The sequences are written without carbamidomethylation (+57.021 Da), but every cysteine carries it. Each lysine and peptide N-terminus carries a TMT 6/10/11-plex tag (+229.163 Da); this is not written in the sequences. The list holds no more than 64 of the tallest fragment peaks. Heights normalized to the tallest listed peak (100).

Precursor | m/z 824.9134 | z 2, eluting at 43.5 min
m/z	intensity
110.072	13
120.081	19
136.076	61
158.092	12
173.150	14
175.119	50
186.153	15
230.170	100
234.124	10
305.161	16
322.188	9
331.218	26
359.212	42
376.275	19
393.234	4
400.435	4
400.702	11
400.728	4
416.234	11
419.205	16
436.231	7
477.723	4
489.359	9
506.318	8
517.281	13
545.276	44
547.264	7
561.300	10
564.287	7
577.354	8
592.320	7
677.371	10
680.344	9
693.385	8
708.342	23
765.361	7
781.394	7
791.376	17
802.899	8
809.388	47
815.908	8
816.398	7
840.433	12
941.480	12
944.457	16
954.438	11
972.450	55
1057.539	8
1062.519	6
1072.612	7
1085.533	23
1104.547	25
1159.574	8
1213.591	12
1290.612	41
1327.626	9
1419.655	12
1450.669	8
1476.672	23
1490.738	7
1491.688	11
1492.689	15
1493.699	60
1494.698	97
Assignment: EGEYTYIQNFR
Confidence: confident
Next best: none found
Elemental formula: C72[13C]4H110N17[15N]O23
Monoisotopic mass: 1647.8096 Da
Share of listed intensity explained: 65%
Bonds covered: 10 of 10
Taxon: Rattus norvegicus
Precursor neutral mass: 1647.812 Da
Explained peaks:
| m/z | ion |
|---|---|
| 175.119 | y1 |
| 322.188 | y2 |
| 436.231 | y3 |
| 564.287 | y4 |
| 677.371 | y5 |
| 840.433 | y6 |
| 941.480 | y7 |
| 1104.547 | y8 |
| 1290.612 | y10 |
| 359.212 | b1 |
| 416.234 | b2 |
| 545.276 | b3 |
| 708.342 | b4 |
| 809.388 | b5 |
| 972.450 | b6 |
| 1085.533 | b7 |
| 1213.591 | b8 |
| 1327.626 | b9 |
| 158.092 | y1-NH3 |
| 305.161 | y2-NH3 |
| 419.205 | y3-NH3 |
| 547.264 | y4-NH3 |
| 791.376 | b5-H2O |
| 954.438 | b6-H2O |
| 331.218 | a1 |
| 517.281 | a3 |
| 680.344 | a4 |
| 781.394 | a5 |
| 944.457 | a6 |
| 1057.539 | a7 |
| 815.908 | precursor-H2O++ |
| 816.398 | precursor-NH3++ |
| 120.081 | F immonium |
| 136.076 | Y immonium |
| 230.170 | whole tag |

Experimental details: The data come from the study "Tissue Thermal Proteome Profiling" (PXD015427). Sample origin: Rattus norvegicus. Enzyme used for proteolysis: trypsin. Measured on Q Exactive (HCD).